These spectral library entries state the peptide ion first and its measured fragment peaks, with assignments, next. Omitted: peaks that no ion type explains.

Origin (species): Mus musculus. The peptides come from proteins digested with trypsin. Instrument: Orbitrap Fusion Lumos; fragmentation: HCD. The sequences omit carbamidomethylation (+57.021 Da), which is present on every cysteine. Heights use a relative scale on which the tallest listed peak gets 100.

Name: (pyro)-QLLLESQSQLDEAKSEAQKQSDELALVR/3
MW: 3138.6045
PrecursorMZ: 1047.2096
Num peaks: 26
243.1324 24 int. LE
310.2158 16 a3
338.2066 60 b3
423.2947 31 a4
451.2904 55 b4
458.3095 15 y4
580.3328 22 b5
679.3824 14 y12++
700.4398 23 y6
787.4100 22 y14++
851.4584 20 y15++
886.9781 19 y16++
902.4944 12 y8
951.4994 36 y17++
1009.0133 21 y18++
1009.5190 33 y18++ isotope
1030.5548 21 y9
1065.5576 29 y19++
1129.5969 21 y20++
1173.1035 77 y21++
1228.6218 28 y22-NH3++
1237.1411 14 y22++
1237.6427 33 y22++ isotope
1280.6451 100 y23++
1336.6565 24 y24-NH3++
1345.1552 39 y24++
Match confidence: almost certain

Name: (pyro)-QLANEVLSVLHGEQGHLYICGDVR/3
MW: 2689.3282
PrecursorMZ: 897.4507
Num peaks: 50
175.1189 7 y1
186.0871 13 int. AN
197.1286 4 a2
244.0927 19 int. NE
268.1659 5 a3
274.1876 93 y2
296.1603 8 b3
315.1302 9 int. ANE
343.1619 9 int. NEV
382.2092 7 a4
410.2041 20 b4
522.2226 7 b5-NH3
539.2477 100 b5
606.2686 14 y5
610.3207 7 a6
621.2912 8 b6-NH3
638.3166 34 b6
719.3531 17 y6
751.3982 7 b7
752.3611 18 y13++
812.3771 4 y14-NH3++
820.8862 39 y14++
848.4275 8 b16++
848.9284 10 b16++ isotope
877.4279 32 y15++
882.4177 31 y7
891.7799 9 precursor-NH3+++
904.9716 4 b17++
905.4718 6 b17++ isotope
926.9651 13 y16++
927.4634 20 y16++ isotope
961.4713 4 y17-H2O++
970.4789 51 y17++
970.9805 66 y17++ isotope
986.5042 5 b18++
995.5019 17 y8
1018.0172 4 y18-H2O++
1018.5151 10 y18-NH3++
1027.0209 59 y18++
1027.5227 98 y18++ isotope
1076.5548 23 y19++
1077.0577 40 y19++ isotope
1132.5662 9 y9
1141.0764 8 y20++
1141.5798 16 y20++ isotope
1189.5857 8 y10
1209.0854 7 b22++
1209.5870 14 b22++ isotope
1317.6440 5 y11
1503.7072 9 y13
Match confidence: almost certain

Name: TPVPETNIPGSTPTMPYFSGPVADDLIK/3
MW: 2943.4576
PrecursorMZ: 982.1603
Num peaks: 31
136.0755 13 Y immonium
147.1120 21 y1
171.1124 15 a2
181.0965 32 b2-H2O
199.1070 32 b2
233.1276 45 int. PY-CO
261.1226 48 int. PY
298.1762 18 b3
312.1379 18 int. PTM-H2O
330.1466 14 int. PTM
408.1891 25 int. PYF
442.1936 20 int. PETN
555.2769 36 int. PETNI
674.3769 14 y6
711.3713 45 y13++
711.8726 65 y13++ isotope
737.3344 14 int. PTMPYF
739.3616 26 b7
776.8952 21 y14++
834.4361 22 b8-H2O
835.4180 32 b8-NH3
870.4953 58 y8
927.5175 73 y9
1014.5515 100 y10
1093.5533 25 b11
1161.6149 55 y11
1176.6013 18 b12-H2O
1177.5839 18 b12-NH3
1194.6046 59 b12
1324.6738 16 y12
1421.7321 89 y13
Match confidence: almost certain

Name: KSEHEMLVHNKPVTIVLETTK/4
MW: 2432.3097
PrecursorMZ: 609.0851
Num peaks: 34
129.1014 53 y1-H2O
147.1120 17 y1
187.1434 23 int. TI-CO
201.1226 21 int. VT
215.1391 11 int. TI
248.1600 10 y2
306.1416 18 b5++
349.2081 31 y3
428.2022 12 b7++
478.2500 38 y4
482.2317 11 b4
544.2821 10 b14+++
546.2658 11 b9++
591.3336 89 y5
603.2951 12 b10++
604.8238 9 precursor-NH3++++
658.8208 12 b11-NH3++
667.3315 13 b11++
667.8349 13 b11++ isotope
690.4029 100 y6
740.4261 20 y13++
742.3170 10 b6
765.4002 17 b13++
765.9009 18 b13++ isotope
769.0840 11 y20+++
803.4861 33 y7
806.9163 16 b14-H2O++
807.4117 20 b14-NH3++
815.9267 21 b14++
855.4119 9 b7
863.9545 14 b15-NH3++
904.5353 29 y8
954.4718 17 b8
1100.6600 25 y10
Match confidence: almost certain